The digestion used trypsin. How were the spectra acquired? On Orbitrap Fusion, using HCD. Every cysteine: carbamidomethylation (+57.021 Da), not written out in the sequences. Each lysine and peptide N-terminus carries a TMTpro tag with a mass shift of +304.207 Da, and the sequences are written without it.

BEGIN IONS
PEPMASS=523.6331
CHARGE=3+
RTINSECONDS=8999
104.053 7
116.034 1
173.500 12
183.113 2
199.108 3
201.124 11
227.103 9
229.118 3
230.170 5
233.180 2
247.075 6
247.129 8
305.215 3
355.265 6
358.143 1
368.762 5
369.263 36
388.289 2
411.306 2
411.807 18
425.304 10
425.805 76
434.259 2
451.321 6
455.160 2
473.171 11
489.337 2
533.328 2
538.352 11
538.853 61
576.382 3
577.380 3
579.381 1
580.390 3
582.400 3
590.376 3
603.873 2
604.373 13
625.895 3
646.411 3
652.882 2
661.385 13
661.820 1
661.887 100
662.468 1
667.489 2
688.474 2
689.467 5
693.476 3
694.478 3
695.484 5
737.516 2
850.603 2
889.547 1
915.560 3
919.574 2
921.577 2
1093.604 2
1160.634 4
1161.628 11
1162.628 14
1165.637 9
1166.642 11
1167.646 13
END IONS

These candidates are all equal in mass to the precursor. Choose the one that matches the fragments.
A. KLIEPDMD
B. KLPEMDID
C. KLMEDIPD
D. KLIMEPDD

Selected: B, KLPEMDID. A count of matched b and y ions gives 4 for A, 8 for B, 4 for C and 4 for D.

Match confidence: 0.95
Peak labels: [(247.129, "y2"), (737.516, "b1"), (369.263, "b1²⁺"), (850.603, "b2"), (425.805, "b2²⁺"), (538.853, "b4²⁺"), (604.373, "b5²⁺"), (661.887, "b6²⁺"), (116.034, "y1-H2O"), (229.118, "y2-H2O"), (652.882, "b6-H2O²⁺"), (199.108, "int PE-CO"), (227.103, "int PE"), (247.075, "int MD"), (358.143, "int PEM"), (473.171, "int PEMD"), (104.053, "imm(M)"), (305.215, "cleaved tag")]